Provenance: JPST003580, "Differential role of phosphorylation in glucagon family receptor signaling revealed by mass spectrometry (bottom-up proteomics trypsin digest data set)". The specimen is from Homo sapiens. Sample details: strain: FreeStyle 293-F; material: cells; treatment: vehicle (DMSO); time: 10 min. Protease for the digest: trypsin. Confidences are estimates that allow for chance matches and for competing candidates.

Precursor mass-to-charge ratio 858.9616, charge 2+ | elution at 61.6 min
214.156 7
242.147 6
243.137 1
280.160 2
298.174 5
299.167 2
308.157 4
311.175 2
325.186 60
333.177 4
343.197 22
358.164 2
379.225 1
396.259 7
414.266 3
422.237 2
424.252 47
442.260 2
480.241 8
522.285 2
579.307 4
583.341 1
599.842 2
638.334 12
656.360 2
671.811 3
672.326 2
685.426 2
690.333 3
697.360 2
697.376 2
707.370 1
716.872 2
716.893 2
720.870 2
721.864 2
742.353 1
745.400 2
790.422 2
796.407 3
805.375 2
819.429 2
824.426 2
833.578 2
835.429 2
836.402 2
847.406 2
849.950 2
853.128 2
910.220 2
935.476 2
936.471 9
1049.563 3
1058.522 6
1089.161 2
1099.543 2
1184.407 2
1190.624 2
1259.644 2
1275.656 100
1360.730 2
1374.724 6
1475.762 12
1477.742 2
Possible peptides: {"[Carbamidomethyl]-ALTVPELTQQVFDAK": "70%"}
Measured neutral mass: 1715.909 Da
Annotation:
214.156 7 a2
242.147 6 b2
243.137 1 ?
280.160 2 ?
298.174 5 internal TVP
299.167 2 ?
308.157 4 ?
311.175 2 ?
325.186 60 b3-H2O
333.177 4 y3
343.197 22 b3
358.164 2 ?
379.225 1 ?
396.259 7 ?
414.266 3 ?
422.237 2 ?
424.252 47 b4-H2O
442.260 2 b4
480.241 8 y4
522.285 2 ?
579.307 4 y5
583.341 1 ?
599.842 2 ?
638.334 12 y11++
656.360 2 ?
671.811 3 ?
672.326 2 ?
685.426 2 ?
690.333 3 y6-NH3
697.360 2 ?
697.376 2 ?
707.370 1 y6
716.872 2 ?
716.893 2 ?
720.870 2 ?
721.864 2 ?
742.353 1 ?
745.400 2 ?
790.422 2 ?
796.407 3 ?
805.375 2 ?
819.429 2 ?
824.426 2 ?
833.578 2 ?
835.429 2 y7
836.402 2 ?
847.406 2 ?
849.950 2 prec-H2O++
853.128 2 ?
910.220 2 ?
935.476 2 ?
936.471 9 y8
1049.563 3 y9
1058.522 6 ?
1089.161 2 ?
1099.543 2 ?
1184.407 2 ?
1190.624 2 ?
1259.644 2 ?
1275.656 100 y11
1360.730 2 ?
1374.724 6 y12
1475.762 12 y13
1477.742 2 ?